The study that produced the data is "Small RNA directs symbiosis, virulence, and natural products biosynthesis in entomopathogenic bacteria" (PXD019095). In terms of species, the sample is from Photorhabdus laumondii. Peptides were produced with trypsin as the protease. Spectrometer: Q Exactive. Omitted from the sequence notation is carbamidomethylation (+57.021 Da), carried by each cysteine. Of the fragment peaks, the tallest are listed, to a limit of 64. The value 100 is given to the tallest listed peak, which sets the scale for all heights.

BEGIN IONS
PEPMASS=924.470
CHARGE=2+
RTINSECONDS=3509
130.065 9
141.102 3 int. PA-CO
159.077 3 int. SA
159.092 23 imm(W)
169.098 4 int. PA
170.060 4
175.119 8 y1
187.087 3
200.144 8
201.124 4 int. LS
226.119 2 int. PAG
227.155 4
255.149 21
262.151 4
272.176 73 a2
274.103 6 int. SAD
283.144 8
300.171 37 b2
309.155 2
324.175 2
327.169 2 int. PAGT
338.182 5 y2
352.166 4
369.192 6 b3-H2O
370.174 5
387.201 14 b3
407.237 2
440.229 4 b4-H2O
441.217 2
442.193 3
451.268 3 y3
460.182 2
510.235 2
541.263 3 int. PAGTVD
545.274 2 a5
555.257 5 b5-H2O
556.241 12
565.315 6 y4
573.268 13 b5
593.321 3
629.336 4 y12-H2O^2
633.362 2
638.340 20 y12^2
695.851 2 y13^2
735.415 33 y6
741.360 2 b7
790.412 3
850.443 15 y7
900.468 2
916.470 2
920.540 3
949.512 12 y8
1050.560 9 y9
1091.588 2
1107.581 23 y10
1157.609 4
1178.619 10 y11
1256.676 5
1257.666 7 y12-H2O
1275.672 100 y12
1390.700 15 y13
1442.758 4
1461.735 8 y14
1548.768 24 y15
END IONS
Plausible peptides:
#1 WLSADPAGTVDGLNLYR	99%
Modifications: none
Molecular formula: C83H126N22O26
Theoretical neutral mass: 1846.9214 Da
Matched intensity: 80%
Observed mass: 1846.925 Da
Order not fixed by the main ion series: W1-L2, G12-L13